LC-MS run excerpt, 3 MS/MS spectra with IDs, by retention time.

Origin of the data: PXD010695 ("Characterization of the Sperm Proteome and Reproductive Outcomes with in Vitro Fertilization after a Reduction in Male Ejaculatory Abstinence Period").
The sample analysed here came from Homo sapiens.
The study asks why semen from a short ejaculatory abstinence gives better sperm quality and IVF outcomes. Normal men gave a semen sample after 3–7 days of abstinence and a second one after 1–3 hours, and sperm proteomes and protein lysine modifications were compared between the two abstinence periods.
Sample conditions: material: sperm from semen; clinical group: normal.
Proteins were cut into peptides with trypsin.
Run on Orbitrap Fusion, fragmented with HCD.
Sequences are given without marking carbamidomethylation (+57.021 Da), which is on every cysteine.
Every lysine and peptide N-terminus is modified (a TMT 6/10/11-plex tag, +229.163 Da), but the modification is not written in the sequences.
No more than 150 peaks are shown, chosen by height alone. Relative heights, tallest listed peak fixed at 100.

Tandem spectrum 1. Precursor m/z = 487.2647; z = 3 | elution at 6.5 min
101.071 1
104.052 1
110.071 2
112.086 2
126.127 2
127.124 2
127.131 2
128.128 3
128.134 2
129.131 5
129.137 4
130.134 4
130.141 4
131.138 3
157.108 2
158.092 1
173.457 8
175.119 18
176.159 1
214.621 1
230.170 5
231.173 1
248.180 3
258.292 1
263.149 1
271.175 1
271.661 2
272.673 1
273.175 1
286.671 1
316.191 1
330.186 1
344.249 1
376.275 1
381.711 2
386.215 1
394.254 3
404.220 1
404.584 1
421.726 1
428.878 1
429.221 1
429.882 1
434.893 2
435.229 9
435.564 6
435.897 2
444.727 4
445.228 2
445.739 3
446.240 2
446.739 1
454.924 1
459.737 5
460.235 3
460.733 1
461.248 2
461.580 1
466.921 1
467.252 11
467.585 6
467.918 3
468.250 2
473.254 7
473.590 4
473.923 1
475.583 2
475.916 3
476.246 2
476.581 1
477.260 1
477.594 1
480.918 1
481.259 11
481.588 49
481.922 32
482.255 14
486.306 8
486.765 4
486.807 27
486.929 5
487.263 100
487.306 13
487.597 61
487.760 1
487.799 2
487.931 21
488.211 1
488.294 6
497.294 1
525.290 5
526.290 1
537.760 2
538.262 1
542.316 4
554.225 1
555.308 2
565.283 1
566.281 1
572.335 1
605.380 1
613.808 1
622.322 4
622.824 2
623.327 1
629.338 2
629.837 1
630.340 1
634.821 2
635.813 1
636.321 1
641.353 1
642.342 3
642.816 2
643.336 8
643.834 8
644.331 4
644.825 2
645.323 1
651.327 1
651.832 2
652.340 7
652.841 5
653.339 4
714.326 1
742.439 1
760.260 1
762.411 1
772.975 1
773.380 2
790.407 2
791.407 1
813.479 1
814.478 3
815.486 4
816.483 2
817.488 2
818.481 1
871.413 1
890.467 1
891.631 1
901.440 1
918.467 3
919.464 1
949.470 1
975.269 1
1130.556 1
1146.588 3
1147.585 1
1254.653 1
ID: RGESMQPNRR
Match confidence: high
Next best: none in contention
Modifications: only the fixed ones; Monoisotopic mass: 1458.7677 Da; Precursor mass error: +3.1 ppm; Explained intensity: 64%; Cleavages seen: 7 of 9; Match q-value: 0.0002; Organism: Homo sapiens; Precursor neutral mass: 1458.772 Da
Fragment annotation: imm Q 101.071, imm M 104.052, imm R-NH3 112.086, tag reporter 126.127, tag reporter 127.124, tag reporter 127.131, tag reporter 128.128, tag reporter 128.134, tag reporter 129.131, tag reporter 129.137, tag reporter 130.134, tag reporter 130.141, tag reporter 131.138, y1-H2O 157.108, y1-NH3 158.092, y1 175.119, y3-NH3++ 214.621, whole tag 230.170, whole tag M+1 231.173, y4-NH3++ 263.149, y4++ 271.661, b3++ 286.671, b4++ 330.186, y7++ 444.727, y7++ M+1 445.228, b6++ 459.737, b6++ M+1 460.235, b6++ M+2 460.733, prec-H2O+++ 481.259, prec-NH3+++ 481.588, prec-NH3+++ M+1 481.922, prec-NH3+++ M+2 482.255, prec+++ 487.263, prec+++ M+1 487.597, prec+++ M+2 487.931, y4-NH3 525.290, y4-NH3 M+1 526.290, y9++ 537.760, y9++ M+1 538.262, y4 542.316, b3-NH3 555.308, b8++ 565.283, b3 572.335, b9-NH3++ 634.821, b4-H2O 641.353, b4-NH3 642.342, b9++ 643.336, b9++ M+1 643.834, b9++ M+2 644.331, a5 762.411, b5-NH3 773.380, b5 790.407, b5 M+1 791.407, y7-NH3 871.413, a6 890.467, b6-NH3 901.440, b6 918.467, b6 M+1 919.464

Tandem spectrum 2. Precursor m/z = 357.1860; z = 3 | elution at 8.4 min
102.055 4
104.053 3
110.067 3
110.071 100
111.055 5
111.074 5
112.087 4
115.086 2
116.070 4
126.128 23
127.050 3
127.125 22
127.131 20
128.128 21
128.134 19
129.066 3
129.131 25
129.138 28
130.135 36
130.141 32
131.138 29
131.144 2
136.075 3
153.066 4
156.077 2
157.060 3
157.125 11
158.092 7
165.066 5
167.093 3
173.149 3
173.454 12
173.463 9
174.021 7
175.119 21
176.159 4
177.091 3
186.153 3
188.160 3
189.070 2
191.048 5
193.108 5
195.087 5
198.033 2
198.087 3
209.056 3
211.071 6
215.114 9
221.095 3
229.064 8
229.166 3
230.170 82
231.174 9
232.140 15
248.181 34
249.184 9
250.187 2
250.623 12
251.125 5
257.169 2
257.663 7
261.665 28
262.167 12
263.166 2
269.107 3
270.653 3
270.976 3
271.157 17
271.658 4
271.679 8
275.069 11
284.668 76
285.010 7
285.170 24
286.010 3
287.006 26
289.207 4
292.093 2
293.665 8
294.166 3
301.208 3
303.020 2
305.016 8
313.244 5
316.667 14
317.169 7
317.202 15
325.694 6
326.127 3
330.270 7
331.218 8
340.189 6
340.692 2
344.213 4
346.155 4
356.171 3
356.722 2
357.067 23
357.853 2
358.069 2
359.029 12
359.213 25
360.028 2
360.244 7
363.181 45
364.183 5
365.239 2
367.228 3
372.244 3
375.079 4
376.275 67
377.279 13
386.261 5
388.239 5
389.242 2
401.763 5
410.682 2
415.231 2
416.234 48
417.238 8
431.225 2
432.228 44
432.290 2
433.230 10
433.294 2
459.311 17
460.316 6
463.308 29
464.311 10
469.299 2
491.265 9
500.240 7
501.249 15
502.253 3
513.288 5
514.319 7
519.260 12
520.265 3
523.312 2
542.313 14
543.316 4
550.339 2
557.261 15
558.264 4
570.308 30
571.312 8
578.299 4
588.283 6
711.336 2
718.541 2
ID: EGPGHMGR
Match confidence: high
Next best: none in contention
Modifications: only the fixed ones; Monoisotopic mass: 1068.5338 Da; Precursor mass error: +2.3 ppm; Explained intensity: 47%; Cleavages seen: 7 of 7; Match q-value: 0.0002; Organism: Homo sapiens; Precursor neutral mass: 1068.536 Da
Fragment annotation: imm E 102.055, imm M 104.053, imm H 110.071, imm H M+1 111.074, imm R-NH3 112.087, tag reporter 126.128, tag reporter 127.125, tag reporter 127.131, tag reporter 128.128, tag reporter 128.134, tag reporter 129.131, tag reporter 129.138, tag reporter 130.135, tag reporter 130.141, tag reporter 131.138, tag reporter 131.144, y1-NH3 158.092, y1 175.119, y2-NH3 215.114, whole tag 230.170, whole tag M+1 231.174, y2 232.140, y4++ 250.623, y4++ M+1 251.125, int. GHM 326.127, a1 331.218, y3-NH3 346.155, b1 359.213, y3 363.181, y3 M+1 364.183, a2 388.239, a2 M+1 389.242, b2 416.234, b2 M+1 417.238, y4 500.240, b3 513.288, a4 542.313, a4 M+1 543.316, y5 557.261, y5 M+1 558.264, b4 570.308, b4 M+1 571.312, y7 711.336

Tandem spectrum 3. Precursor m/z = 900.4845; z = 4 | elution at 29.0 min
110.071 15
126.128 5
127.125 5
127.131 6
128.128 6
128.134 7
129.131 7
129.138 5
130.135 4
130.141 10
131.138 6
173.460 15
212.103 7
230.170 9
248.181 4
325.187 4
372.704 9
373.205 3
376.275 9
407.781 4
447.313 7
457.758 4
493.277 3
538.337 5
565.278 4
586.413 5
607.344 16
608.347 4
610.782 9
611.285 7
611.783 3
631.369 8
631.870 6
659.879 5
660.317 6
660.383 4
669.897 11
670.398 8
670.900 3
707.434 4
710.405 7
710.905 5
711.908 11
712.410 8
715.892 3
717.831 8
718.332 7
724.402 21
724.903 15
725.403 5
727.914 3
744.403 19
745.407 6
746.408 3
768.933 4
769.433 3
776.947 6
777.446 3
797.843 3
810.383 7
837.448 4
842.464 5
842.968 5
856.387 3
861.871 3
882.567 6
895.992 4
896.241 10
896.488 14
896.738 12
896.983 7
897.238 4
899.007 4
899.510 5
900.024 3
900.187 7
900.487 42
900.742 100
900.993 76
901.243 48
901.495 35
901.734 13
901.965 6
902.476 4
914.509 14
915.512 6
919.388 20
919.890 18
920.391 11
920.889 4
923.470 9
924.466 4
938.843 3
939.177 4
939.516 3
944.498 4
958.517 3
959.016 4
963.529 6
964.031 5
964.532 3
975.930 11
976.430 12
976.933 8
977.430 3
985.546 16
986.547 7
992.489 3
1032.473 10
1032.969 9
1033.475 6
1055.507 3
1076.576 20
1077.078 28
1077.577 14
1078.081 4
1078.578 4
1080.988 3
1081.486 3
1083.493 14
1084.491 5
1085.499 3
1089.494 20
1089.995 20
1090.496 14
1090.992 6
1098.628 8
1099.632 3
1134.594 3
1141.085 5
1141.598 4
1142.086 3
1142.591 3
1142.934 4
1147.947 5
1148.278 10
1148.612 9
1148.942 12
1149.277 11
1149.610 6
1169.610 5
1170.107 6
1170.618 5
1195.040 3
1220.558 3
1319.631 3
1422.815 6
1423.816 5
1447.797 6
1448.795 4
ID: KLNFNGEGEPEELMVDNWRPAQPLK
Match confidence: fairly high
Next best: none in contention
Modifications: only the fixed ones; Monoisotopic mass: 3597.9222 Da; Precursor mass error: -3.7 ppm; Explained intensity: 48%; Cleavages seen: 12 of 24; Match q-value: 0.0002; Organism: Homo sapiens; Precursor neutral mass: 3597.909 Da
Fragment annotation: tag reporter 126.128, tag reporter 127.125, tag reporter 127.131, tag reporter 128.128, tag reporter 128.134, tag reporter 129.131, tag reporter 129.138, tag reporter 130.135, tag reporter 130.141, tag reporter 131.138, whole tag 230.170, y1 376.275, b3++ 407.781, b5++ 538.337, y3 586.413, b7++ 631.369, b7++ M+1 631.870, b8++ 659.879, b8++ M+1 660.383, y9++ 669.897, y9++ M+1 670.398, y9++ M+2 670.900, b9-NH3++ 715.892, b9++ 724.402, b9++ M+1 724.903, b9++ M+2 725.403, y11++ 776.947, y11++ M+1 777.446, b11++ 837.448, y12++ 842.464, y12++ M+1 842.968, y6 882.567, prec-H2O++++ 895.992, prec-NH3++++ 896.241, prec-NH3++++ M+1 896.488, prec-NH3++++ M+2 896.738, prec-NH3++++ M+3 896.983, prec++++ 900.487, prec++++ M+1 900.742, prec++++ M+2 900.993, prec++++ M+3 901.243, b13++ 958.517, b13++ M+1 959.016, y14++ 963.529, y14++ M+1 964.031, y14++ M+2 964.532, y16++ 1076.576, y16++ M+1 1077.078, y16++ M+2 1077.577, y16++ M+3 1078.081, y18++ 1169.610, y18++ M+1 1170.107, y18++ M+2 1170.618, b9 1447.797, b9 M+1 1448.795